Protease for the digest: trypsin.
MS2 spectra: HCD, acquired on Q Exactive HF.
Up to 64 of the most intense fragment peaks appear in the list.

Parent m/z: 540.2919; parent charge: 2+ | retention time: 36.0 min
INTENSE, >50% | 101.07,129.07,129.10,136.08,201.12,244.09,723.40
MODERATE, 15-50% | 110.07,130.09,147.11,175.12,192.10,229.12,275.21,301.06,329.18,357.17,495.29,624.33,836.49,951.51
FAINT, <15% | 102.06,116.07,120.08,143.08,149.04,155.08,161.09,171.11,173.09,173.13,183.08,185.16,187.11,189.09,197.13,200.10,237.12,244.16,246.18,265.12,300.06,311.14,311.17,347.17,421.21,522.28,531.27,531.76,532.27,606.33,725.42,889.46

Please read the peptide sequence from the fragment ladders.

Precursor neutral mass is 1078.569 Da (m/z 540.2919, charge state 2+).

y fragments, read from the C-terminus, starting with one water and one proton (19.018):
y1 147.11: +128.09 = K
y2 275.21: +128.10 = K
y4 495.29: +220.08 = tentatively G + Y, order unknown
y5 624.33: +129.04 = E
y6 723.40: +99.07 = V
y7 836.49: +113.09 = L/I
y8 951.51: +115.02 = D
Subtract the last y ion from the whole peptide (MH+): 128.07 = tentatively Q, or A + G, order unknown

The b series goes from the N-terminus, and its starting value is a proton (1.007):
b(n) 129.07: +128.06 = tentatively Q, or A + G, order unknown
b(n) 244.09: +115.02 = D
b(n) 357.17: +113.08 = L/I

These singly charged ions give only part of the sequence: [128.06]DLVE[220.08]KK. Leu and Ile weigh the same, so both are written L.

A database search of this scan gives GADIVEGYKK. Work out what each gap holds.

GA accounts for the 128.06 gap (calc. 128.059).
GY accounts for the 220.08 gap (calc. 220.085).
Peptide mass: 1078.566 Da (calculated).

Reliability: 99%
Labelled peaks: a2+ (101.07) | imm. E (102.06) | b2+ (129.07) | y1-H2O+ (129.10) | y1-NH3+ (130.09) | imm. Y (136.08) | y1+ (147.11) | internal DI-CO (201.12) | internal DI (229.12) | b3+ (244.09) | y2+ (275.21) | a4+ (329.18) | b4+ (357.17) | y4+ (495.29) | y5-H2O+ (606.33) | y5+ (624.33) | y6+ (723.40) | y7+ (836.49) | y8+ (951.51)